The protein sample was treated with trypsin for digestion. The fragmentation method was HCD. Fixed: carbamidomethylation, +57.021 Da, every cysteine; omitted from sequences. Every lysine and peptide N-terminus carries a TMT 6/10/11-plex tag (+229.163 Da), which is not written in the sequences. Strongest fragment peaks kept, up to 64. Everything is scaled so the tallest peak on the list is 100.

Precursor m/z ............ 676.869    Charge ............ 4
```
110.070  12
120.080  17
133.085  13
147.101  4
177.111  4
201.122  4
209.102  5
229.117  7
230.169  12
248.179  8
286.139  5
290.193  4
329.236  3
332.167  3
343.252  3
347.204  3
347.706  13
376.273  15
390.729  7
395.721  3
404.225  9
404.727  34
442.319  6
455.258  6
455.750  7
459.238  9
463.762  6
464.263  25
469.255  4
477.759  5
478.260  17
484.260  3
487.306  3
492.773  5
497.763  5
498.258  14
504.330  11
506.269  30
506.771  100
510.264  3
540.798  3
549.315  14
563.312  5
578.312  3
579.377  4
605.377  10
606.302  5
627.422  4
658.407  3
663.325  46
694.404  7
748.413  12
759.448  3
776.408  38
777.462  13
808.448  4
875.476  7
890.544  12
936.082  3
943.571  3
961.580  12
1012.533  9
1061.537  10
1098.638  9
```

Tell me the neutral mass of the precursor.
The expression (m/z − 1.00728) × 4 evaluates to 2703.447 Da.

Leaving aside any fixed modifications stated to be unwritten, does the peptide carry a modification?
No.

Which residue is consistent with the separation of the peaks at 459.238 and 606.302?
The separation is 147.064, consistent with phenylalanine (F) at residue mass 147.068.

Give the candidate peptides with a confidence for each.
DNFGIVEGLMTTVHAITATQK
P(correct): 99%

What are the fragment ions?
663.325 b4; 776.408 b5; 120.080 imm F; 376.273 y1; 777.462 y5; 230.169 cleaved tag; 748.413 a5; 110.070 imm H; 890.544 y6; 961.580 y7; 504.330 y2; 605.377 y3; 1061.537 b8; 1098.638 y8; 459.238 b2; 875.476 b6; 606.302 b3; 286.139 internal-VEG; 759.448 y5-H2O; 487.306 y2-NH3; 578.312 a3; 943.571 y7-H2O; 658.407 y4-H2O

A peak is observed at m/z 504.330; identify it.
The m/z 504.330 peak is y2, meaning the last 2 residues (QK), charge 1+.

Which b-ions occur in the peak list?
b2, b3, b4, b5, b6 and b8.